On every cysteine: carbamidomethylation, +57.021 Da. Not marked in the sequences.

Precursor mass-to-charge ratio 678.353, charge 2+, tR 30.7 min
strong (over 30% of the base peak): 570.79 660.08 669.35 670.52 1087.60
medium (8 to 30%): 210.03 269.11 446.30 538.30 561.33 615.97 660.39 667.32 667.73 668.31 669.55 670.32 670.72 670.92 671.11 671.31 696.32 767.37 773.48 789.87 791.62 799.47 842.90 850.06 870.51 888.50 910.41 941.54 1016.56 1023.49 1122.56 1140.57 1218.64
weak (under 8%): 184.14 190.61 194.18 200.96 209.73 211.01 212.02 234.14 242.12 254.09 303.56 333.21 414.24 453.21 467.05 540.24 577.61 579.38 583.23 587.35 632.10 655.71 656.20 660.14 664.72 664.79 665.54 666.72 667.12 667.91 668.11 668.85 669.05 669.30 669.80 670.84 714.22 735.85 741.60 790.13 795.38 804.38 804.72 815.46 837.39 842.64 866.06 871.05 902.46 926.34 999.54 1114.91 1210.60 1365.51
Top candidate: HMAQDIVDLVSK
ID confidence: secure
Molecular formula: C58H98N16O19S
Share of listed intensity explained: 30%
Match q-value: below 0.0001
From protein: Aerobic glycerol-3-phosphate dehydrogenase (glpD, Q99UH2)
Residues: 381-392
Species: Staphylococcus aureus
Stretches of unproven order: S11-K12
Assignments:
234.14: y2
333.21: y3
446.30: y4
561.33: y5
660.39: y6
773.48: y7
888.50: y8
1016.56: y9
1087.60: y10
1218.64: y11
269.11: b2
583.23: b5
795.38: b7
910.41: b8
1023.49: b9
1122.56: b10
999.54: y9-NH3
669.35: p-H2O++

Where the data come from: The sample material stems from Staphylococcus aureus. Conditions of this sample: strain: USA300 JE2; material: cells; medium: tryptic soy agar with 100 mM MgCl2; time: 24 h growth; extract: streptavidin enrichment of probe-labelled proteins. The protein sample was treated with trypsin for digestion. Acquisition: CID on LTQ Orbitrap.